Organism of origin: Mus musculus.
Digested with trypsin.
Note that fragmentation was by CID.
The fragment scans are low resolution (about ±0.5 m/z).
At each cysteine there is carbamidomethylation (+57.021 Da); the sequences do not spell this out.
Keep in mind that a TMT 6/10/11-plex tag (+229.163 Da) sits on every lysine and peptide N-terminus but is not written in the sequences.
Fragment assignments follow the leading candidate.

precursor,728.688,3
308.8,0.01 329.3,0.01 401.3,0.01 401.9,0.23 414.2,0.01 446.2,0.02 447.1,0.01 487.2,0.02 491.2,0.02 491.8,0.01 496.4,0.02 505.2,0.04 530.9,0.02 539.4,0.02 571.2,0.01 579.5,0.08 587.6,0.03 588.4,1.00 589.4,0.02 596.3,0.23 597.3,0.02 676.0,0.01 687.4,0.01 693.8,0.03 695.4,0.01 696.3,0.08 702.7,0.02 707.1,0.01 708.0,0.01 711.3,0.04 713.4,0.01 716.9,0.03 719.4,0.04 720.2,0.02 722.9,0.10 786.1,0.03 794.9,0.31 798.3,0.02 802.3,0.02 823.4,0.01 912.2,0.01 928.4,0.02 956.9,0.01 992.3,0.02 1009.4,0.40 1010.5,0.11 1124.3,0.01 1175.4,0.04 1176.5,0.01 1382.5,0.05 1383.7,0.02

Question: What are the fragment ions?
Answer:
596.3  y6
711.3  y7
798.3  y8
1009.4  y10
505.2  y10++
1382.5  y14
401.9  b5++
1175.4  b9
693.8  b11++
794.9  b13++
928.4  b16++
496.4  y10-H2O++
588.4  b9++ or a3
722.9  parent-H2O+++
597.3  y6 iso1
1010.5  y10 iso1
1176.5  b9 iso1
1383.7  y14 iso1

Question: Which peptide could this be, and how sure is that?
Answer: RTEADGNSDPNSDGPLGPR (very strong, 99%)

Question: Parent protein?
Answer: Protocadherin 9 (Pcdh9, F8VPK8), residues 1102 to 1120.

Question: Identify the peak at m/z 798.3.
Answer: mz=798.3; ion=y8; description=the last 8 residues (SDGPLGPR), charge 1+